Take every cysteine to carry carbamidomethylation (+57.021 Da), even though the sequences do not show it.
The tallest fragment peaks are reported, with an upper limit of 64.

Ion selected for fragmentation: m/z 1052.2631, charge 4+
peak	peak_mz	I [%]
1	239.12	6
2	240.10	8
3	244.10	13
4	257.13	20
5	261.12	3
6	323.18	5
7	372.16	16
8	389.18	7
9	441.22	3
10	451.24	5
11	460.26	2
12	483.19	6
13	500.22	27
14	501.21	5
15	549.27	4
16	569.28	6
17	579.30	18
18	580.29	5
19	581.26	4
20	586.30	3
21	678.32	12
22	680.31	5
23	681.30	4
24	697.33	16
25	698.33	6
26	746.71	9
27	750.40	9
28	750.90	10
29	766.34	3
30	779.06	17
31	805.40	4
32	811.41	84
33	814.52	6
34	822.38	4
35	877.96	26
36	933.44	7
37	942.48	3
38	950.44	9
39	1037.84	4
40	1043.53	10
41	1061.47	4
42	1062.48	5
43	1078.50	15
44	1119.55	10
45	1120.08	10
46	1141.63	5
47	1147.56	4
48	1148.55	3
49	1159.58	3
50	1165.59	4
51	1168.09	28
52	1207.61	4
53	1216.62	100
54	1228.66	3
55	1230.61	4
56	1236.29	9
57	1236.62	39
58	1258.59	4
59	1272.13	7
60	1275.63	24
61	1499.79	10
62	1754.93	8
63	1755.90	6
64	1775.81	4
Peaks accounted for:
mz,ion
244.10,b2
257.13,int(QQ)
323.18,int(QPP)
372.16,b3
441.22,int(QQPS)
451.24,int(QQPP)
460.26,y4
483.19,b4-NH3
500.22,b4
549.27,int(PPPQE)
569.28,int(PSQQQ)
579.30,int(PPQQQ)
581.26,int(PPQEE)
678.32,int(PPPQEE)
697.33,int(PSQQQQ)
746.71,y21(3+)
750.40,y14(2+)
779.06,y22(3+)
811.41,y23(3+)
814.52,y7
822.38,b7
877.96,y17(2+)
942.48,y18(2+)
950.44,b8
1043.53,y29(3+)
1061.47,b9-NH3
1062.48,b9-NH3 iso1
1078.50,b9
1119.55,y21(2+)
1141.63,y10
1159.58,y22-NH3(2+)
1168.09,y22(2+)
1207.61,y23-H2O(2+)
1216.62,y23(2+)
1228.66,y11
1236.29,y34(3+)
1236.62,y34(3+) iso1
1272.13,y24-NH3(2+)
1499.79,y14
1754.93,y17
Peptide call: DQQQPPQQQPSQQQQPPPQEEPGTPSSSPDDKLLTSPR - highly likely
Mods: none | Molecular formula: C176H277N53O67 | Matched intensity: 80% | Organism: Homo sapiens

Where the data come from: Sample source (organism): Homo sapiens. Digestion enzyme: trypsin. Fragmentation technique: HCD.